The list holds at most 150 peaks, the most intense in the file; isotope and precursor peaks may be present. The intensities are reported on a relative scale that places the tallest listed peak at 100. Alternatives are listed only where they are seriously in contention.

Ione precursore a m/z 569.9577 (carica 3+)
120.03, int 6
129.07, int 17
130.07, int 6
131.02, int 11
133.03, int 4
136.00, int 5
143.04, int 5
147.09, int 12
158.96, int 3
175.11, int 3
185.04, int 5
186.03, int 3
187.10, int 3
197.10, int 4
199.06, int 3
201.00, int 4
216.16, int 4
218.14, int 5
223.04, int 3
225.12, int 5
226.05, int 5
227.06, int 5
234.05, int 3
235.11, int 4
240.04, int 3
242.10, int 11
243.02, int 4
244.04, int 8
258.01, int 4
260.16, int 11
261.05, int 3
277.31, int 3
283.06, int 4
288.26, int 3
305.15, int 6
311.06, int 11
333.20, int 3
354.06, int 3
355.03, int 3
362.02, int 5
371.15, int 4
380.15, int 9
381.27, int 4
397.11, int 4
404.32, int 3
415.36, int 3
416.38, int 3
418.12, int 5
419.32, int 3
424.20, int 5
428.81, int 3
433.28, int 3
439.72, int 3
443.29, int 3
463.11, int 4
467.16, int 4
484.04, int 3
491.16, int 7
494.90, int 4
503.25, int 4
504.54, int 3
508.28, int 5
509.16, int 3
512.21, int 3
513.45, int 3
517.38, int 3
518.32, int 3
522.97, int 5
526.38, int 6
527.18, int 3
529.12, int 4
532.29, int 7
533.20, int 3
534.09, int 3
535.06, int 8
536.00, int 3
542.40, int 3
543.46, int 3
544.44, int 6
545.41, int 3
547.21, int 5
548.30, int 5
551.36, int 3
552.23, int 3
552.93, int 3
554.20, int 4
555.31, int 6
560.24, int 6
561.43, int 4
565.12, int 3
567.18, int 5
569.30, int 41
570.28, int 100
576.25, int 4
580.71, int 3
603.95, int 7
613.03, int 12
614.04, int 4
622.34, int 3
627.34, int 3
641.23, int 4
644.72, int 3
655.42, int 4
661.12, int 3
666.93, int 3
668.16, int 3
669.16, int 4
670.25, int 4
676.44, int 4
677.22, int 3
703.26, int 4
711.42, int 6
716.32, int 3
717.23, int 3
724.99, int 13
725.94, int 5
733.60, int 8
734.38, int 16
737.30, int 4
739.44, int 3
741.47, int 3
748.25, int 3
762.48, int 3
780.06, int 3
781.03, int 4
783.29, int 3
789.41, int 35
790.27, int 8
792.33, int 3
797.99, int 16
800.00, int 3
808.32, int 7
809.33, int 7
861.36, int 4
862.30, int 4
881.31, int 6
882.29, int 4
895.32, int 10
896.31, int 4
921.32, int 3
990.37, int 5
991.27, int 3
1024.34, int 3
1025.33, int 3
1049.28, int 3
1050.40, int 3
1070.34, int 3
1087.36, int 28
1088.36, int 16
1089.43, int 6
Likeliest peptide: LQEIHPENAEEISAK
Est. probability: 0.99
Other candidates: none
PTMs: none; Chemical formula: C73H118N20O27; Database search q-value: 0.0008; Measured neutral mass: 1706.851 Da
Fragment annotation:
y1-H2O	129.07
y1	147.09
y2	218.14
b2	242.10
y3-NH3	288.26
y3	305.15
b5++	311.06
b3	371.15
b7-H2O++	415.36
y4	418.12
b7++	424.20
y10++	544.44
y5	547.21
y11++	613.03
y6	676.44
y14++	797.99
y8	861.36
y9	990.37
y9 isotope	991.27
y10	1087.36
y10 isotope	1088.36

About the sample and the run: Taxon: Exaiptasia diaphana. Host fraction separated from symbionts by centrifugation, freeze-dried; proteins from metabolite-extraction pellet by filter-aided prep (SDC, reduction, alkylation, trypsin), C18 desalting; nanoLC C18 gradient, Orbitrap Fusion Lumos DDA top-20 HCD, ion-trap MS2. The sample: material: host tissue fraction (symbionts removed). For digestion, trypsin was used. MS/MS on Orbitrap Fusion Lumos, fragmentation by HCD. Fragment tolerance: 0.5 m/z.